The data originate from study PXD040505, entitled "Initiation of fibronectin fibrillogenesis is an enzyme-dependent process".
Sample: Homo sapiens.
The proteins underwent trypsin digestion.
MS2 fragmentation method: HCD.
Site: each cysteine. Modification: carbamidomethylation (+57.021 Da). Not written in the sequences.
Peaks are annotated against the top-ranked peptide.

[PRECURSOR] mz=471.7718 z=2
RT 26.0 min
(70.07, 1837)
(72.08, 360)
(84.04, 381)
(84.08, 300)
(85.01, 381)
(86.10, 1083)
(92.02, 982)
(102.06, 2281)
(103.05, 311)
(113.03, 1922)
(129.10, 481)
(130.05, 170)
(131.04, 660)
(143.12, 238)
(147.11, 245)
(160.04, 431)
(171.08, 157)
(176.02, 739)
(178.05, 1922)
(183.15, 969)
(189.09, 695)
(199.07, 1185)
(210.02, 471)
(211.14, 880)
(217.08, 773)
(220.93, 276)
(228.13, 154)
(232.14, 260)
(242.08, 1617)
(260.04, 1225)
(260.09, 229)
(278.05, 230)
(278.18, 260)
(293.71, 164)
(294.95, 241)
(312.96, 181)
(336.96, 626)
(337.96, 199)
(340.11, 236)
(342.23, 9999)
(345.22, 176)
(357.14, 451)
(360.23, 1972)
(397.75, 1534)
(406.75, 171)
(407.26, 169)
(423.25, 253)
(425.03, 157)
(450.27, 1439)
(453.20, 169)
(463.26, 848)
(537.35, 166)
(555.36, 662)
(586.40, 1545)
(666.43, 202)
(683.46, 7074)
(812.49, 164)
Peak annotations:
y6++ 342.23
y6+ 683.46
imm(E) 102.06
y3+ 360.23
imm(P) 70.07
b2-H2O+ 242.08
y5+ 586.40
y7-H2O++ 397.75
imm(L/I) 86.10
int(PL-CO) 183.15
int(PL) 211.14
prec-NH3++ 463.26
b1+ 131.04
y1-H2O+ 129.10
b3+ 357.14
imm(E-H2O) 84.04
a1+ 103.05
imm(K-NH3) 84.08
y1+ 147.11
b2+ 260.09
y6-NH3+ 666.43
y7++ 406.75
int(PLIGR) 537.35
y5++ 293.71
Peptide candidates:
* [Carbamyl]-SEPLIGRK (0.90)
PTMs: carbamylation on the N-terminus
Molecular formula: C40H71N13O13
Monoisotopic mass: 941.5294 Da
Explained intensity: 67%
Backbone bonds with an ion: 5 of 7
Taxon: Homo sapiens
Residues the ladder does not order: G6-R7